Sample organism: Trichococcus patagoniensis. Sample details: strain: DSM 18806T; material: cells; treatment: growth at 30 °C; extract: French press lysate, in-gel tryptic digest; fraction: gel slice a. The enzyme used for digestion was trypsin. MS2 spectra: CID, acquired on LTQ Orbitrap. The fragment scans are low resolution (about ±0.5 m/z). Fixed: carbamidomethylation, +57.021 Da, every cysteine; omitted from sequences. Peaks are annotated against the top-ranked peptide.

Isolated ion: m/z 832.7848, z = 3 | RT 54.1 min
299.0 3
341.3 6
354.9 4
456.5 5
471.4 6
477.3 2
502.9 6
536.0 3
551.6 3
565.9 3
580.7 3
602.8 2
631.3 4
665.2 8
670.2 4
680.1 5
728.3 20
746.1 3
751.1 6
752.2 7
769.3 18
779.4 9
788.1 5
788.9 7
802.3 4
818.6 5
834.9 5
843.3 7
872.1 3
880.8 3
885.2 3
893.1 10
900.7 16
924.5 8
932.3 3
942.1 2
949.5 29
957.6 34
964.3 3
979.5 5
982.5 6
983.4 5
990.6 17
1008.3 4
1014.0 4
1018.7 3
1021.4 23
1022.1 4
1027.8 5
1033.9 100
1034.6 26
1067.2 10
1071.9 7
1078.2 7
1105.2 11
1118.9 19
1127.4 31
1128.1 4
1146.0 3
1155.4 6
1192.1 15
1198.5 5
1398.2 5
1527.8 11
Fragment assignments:
631.3	y5
728.3	y6 +P
893.1	y15++
949.5	y16++ +L
1127.4	y19++ +QDL
1192.1	y20++ +E
1527.8	b13
885.2	b15++ +KI
1118.9	y19-H2O++
769.3	y13-H2O++ or y13-NH3++
924.5	b8-H2O or b16-H2O++
Assignment: IEQDLLVMEEVVEKIPQLNEK
Probability correct: 99%
PTMs: none; Molecular formula: C110H186N26O37S; Calculated monoisotopic mass: 2495.3193 Da; Precursor error: +5.3 ppm; Cleavages seen: 7 of 20; Order not shown by the fragments: Q3-L5, V7-E13, K14-I15, Q17-K21